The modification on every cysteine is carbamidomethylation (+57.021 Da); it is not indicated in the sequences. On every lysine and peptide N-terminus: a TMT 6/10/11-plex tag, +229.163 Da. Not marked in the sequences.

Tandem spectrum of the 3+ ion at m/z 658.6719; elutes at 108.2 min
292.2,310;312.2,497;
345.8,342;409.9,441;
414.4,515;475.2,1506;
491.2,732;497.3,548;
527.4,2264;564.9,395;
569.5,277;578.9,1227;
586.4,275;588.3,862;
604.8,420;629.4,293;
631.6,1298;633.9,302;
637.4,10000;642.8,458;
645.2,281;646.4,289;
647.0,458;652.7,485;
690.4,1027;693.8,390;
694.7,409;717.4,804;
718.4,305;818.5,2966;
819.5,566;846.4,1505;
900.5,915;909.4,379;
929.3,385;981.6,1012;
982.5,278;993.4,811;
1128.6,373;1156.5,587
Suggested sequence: AIIYQYM[+15.9949]EEIYHR (prob. 99%)
Modified residues: oxidation on M7
Theoretical neutral mass: 1972.9920 Da
Error: +1.0 ppm
Matched intensity: 57%
Cleavages seen: 11 of 12
Protein: Squalene synthase (FDFT1, P37268)
Taxon: Homo sapiens
Measured neutral mass: 1972.994 Da
Order taken from the database: A1-I2
Ions assigned: 312.2 = y2, 475.2 = y3, 588.3 = y4, 717.4 = y5, 846.4 = y6, 993.4 = y7, 497.3 = y7²⁺, 1156.5 = y8, 578.9 = y8²⁺, 642.8 = y9²⁺, 414.4 = b2, 527.4 = b3, 690.4 = b4, 818.5 = b5, 981.6 = b6, 491.2 = b6²⁺, 1128.6 = b7, 564.9 = b7²⁺, 629.4 = b8²⁺, 693.8 = b9²⁺, 900.5 = b12²⁺, 633.9 = y9-H2O²⁺, 718.4 = y5 isotope, 819.5 = b5 isotope, 982.5 = b6 isotope

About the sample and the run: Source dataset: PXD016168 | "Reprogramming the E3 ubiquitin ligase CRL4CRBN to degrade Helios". The sample analysed here came from Homo sapiens. Sample conditions: run type: fraction series; strain: Jurkat; material: cells; health: T-cell acute lymphoblastic leukemia cell line; time: 4 hours; tmt channels: vehicle (DMSO) x3, ALV1 1 µM, ALV2 1 µM; fraction: 5. For digestion, trypsin was used. MS2 spectra: CID, acquired on Orbitrap Fusion Lumos. Fragment tolerance: 0.5 m/z.